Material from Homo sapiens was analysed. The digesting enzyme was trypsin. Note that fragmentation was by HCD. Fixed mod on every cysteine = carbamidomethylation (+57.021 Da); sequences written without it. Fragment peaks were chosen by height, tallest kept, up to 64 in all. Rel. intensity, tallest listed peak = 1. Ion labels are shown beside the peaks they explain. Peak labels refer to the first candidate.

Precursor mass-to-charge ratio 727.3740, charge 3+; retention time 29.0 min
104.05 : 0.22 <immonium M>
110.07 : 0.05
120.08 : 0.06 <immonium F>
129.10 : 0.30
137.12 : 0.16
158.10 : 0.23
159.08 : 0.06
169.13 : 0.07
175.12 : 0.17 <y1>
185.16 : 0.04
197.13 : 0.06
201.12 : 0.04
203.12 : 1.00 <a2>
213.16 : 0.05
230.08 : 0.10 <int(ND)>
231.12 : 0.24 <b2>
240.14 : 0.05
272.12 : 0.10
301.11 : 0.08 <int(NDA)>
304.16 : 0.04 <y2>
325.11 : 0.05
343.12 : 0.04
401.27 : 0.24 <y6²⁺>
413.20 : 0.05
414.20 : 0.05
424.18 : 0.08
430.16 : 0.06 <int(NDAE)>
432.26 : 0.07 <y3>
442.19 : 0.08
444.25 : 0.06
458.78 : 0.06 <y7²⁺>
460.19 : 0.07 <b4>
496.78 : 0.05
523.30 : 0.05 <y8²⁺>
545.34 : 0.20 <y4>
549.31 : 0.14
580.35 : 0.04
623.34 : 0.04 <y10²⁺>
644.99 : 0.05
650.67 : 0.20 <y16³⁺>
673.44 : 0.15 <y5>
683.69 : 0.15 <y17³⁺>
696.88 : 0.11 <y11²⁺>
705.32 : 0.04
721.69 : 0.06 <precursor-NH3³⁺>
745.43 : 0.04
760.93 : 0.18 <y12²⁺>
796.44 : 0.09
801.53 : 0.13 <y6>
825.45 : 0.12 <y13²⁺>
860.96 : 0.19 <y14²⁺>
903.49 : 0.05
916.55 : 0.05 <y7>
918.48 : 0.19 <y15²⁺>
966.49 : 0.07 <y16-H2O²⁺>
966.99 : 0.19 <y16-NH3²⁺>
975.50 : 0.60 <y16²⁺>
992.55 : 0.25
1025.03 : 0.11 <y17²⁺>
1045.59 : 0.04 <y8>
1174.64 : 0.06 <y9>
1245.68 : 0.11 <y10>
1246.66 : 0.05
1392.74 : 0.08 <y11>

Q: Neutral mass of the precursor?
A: First m/z − 1.00728, then × 3: 2179.100 Da.

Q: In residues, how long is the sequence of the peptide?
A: 18 residues long.

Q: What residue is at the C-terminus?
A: Arginine, symbol R.

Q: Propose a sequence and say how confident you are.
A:
1) MVNDAEKFAEEDKKLKER: very strong